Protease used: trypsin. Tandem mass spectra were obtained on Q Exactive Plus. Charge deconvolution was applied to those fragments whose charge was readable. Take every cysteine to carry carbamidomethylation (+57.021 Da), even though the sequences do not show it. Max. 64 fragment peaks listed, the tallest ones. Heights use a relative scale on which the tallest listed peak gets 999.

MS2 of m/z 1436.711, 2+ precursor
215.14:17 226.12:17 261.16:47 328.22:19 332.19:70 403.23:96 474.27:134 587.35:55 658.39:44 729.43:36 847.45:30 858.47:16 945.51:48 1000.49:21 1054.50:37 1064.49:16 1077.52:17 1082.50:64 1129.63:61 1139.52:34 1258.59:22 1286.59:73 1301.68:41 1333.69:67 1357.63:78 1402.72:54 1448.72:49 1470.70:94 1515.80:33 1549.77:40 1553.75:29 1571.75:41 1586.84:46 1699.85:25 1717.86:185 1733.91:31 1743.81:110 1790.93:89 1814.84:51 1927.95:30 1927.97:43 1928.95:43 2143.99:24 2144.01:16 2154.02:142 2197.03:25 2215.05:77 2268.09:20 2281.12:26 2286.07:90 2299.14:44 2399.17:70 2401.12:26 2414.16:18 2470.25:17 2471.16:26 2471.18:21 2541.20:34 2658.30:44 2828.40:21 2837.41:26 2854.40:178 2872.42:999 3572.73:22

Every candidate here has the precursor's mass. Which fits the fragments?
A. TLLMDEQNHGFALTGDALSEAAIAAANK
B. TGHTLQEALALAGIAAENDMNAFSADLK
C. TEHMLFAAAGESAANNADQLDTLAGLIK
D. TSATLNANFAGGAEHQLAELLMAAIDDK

A
Matched b and y ions: 36 for A, 0 for B, 0 for C and 1 for D.

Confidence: near certain, 99%
Peak assignments: b2 (215.14); y2 (261.16); b3 (328.22); y3 (332.19); y4 (403.23); y5 (474.27); y6 (587.35); y7 (658.39); y8 (729.43); y9 (858.47); y10 (945.51); a9 (1054.50); b9-H2O (1064.49); b9 (1082.50); y12 (1129.63); b10 (1139.52); a11 (1258.59); b11 (1286.59); y14 (1301.68); b12 (1357.63); y15 (1402.72); b13 (1470.70); y16 (1515.80); b14-H2O (1553.75); b14 (1571.75); y17 (1586.84); y18 (1733.91); b16 (1743.81); y19 (1790.93); b17 (1814.84); b18 (1927.95); y20 (1927.97); b18 isotope (1928.95); b20 (2143.99); b21-H2O (2197.03); b21 (2215.05); b22-H2O (2268.09); y23-H2O (2281.12); b22 (2286.07); y23 (2299.14); b23 (2399.17); y24 (2414.16); b25 (2541.20); y26 (2658.30); precursor (2872.42)